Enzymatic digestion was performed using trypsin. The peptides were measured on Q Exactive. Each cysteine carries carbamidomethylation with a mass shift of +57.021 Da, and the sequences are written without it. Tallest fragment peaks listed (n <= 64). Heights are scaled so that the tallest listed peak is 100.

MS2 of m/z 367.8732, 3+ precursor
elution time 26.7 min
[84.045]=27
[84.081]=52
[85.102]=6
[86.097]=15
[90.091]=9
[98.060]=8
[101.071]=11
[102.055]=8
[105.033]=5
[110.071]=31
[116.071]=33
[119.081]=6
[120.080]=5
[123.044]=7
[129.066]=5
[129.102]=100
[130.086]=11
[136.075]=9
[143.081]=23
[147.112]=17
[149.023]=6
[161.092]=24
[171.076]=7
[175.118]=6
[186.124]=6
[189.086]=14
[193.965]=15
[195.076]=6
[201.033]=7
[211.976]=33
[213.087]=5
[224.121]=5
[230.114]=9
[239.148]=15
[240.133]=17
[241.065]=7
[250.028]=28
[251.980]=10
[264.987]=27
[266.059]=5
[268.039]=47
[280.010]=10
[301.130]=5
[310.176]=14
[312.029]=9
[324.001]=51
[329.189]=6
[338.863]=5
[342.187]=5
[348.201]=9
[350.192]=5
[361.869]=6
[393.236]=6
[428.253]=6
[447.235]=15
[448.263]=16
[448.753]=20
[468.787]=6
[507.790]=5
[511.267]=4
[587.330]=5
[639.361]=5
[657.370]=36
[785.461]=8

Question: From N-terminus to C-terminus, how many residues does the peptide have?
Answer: The peptide has 9 residues.

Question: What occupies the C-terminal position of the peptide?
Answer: Residue: lysine (K).

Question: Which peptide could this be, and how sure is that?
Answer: STQKPLHYK
Probability: 0.99

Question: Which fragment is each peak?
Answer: 129.102 y1-H2O; 84.081 immonium K-NH3; 657.370 y5; 110.071 immonium H; 84.045 immonium Q-NH3; 161.092 a2; 448.753 y7-NH3^2; 147.112 y1; 447.235 y3; 86.097 immonium L/I; 310.176 y2; 189.086 b2; 130.086 y1-NH3; 101.071 immonium Q; 348.201 int(PLH); 136.075 immonium Y; 785.461 y6; 171.076 b2-H2O; 361.869 p-H2O^3; 393.236 y6^2; 329.189 y5^2; 338.863 y8^3; 507.790 y8^2; 224.121 y3^2; 511.267 int(PLHY)